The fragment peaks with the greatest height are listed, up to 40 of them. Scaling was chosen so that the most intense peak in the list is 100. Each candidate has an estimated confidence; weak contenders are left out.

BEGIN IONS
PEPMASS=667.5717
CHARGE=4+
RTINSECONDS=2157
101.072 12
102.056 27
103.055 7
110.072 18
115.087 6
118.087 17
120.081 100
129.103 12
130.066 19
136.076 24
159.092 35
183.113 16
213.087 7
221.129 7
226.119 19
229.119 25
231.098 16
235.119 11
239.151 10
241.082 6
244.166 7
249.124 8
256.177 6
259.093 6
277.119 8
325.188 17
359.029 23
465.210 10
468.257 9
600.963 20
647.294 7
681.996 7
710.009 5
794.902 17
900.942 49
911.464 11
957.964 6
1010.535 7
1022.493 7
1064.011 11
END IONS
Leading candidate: VRPDSSGHGNTRPINPDWGTFEEV
Estimated probability: 90%
Calculated monoisotopic mass: 2666.2473 Da
Mass error: +3.9 ppm
Share of listed intensity explained: 71%
Bond coverage: 6 of 23
Termini: one end was not made by the enzyme
Peak labels: 102.056 (imm(E)); 110.072 (imm(H)); 118.087 (y(1)+); 120.081 (imm(F)); 159.092 (imm(W)); 213.087 (internal PD); 221.129 (internal TF-CO); 226.119 (b(4)-NH3++); 229.119 (y(2)-H2O+); 231.098 (internal EE-CO); 239.151 (b(2)-NH3+); 241.082 (internal EE-H2O); 249.124 (internal TF); 256.177 (b(2)+); 259.093 (internal EE); 277.119 (internal FE); 325.188 (internal PIN); 468.257 (b(4)+); 600.963 (b(17)+++); 681.996 (b(19)+++); 794.902 (b(15)++); 900.942 (b(17)++); 1022.493 (b(19)++); 1064.011 (b(20)-H2O++)

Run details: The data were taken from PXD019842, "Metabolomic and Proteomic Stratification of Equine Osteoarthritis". The biological material was derived from Equus caballus. Experimental condition: material: synovial fluid; extract: native (no depletion). The enzyme used for digestion was trypsin. The mass spectrometer was Q Exactive.